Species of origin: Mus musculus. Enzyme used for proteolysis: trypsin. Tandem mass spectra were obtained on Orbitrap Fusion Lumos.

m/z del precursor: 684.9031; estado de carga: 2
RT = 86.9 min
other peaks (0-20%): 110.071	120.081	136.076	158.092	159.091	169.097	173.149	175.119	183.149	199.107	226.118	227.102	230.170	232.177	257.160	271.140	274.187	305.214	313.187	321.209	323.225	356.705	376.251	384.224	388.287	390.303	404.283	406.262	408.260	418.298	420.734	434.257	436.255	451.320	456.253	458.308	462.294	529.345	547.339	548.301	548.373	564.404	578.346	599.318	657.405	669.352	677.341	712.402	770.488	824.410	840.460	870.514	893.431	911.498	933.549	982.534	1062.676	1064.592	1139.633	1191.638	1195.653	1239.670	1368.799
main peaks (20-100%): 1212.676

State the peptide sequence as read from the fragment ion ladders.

Since the precursor at m/z 684.9031 has charge 2+, its neutral mass is 1367.792 Da.

Starting from water plus a proton (19.018), the y series reads from the C-terminus:
y1 175.119: +156.101 = R
y2 274.187: +99.068 = V
y4 458.308: +184.121 = possibly A + L/I
y5 529.345: +71.037 = A
y6 657.405: +128.060 = Q
y7 770.488: +113.083 = L/I
y8 933.549: +163.061 = Y
Mass difference, last y ion to MH+: 435.25 = M with the terminal +304.21

b ions read from the N-terminal end; the starting point is a proton (1.007):
b1 436.255: +435.248 = M with the terminal +304.21
b2 599.318: +163.063 = Y
b3 712.402: +113.084 = L/I
b4 840.460: +128.058 = Q
b5 911.498: +71.038 = A
b6 982.534: +71.036 = A
From the last b ion up to MH+ less water: 368.25 = a stretch that the mass alone does not identify

b 982.534 plus y 274.187 differs from the neutral mass plus two protons by 113.09 = L/I

Result: [TMTpro]-MYLQAAIVR, 1367.792 Da (calculated). These steps cannot tell L from I.

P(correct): 0.99
Fragment assignments: 136.076 is imm Y | 158.092 is y1-NH3 | 175.119 is y1 | 257.160 is y2-NH3 | 274.187 is y2 | 305.214 is whole tag | 408.260 is a1 | 436.255 is b1 | 458.308 is y4 | 529.345 is y5 | 599.318 is b2 | 657.405 is y6 | 712.402 is b3 | 770.488 is y7 | 840.460 is b4 | 911.498 is b5 | 933.549 is y8 | 982.534 is b6 | 1368.799 is precursor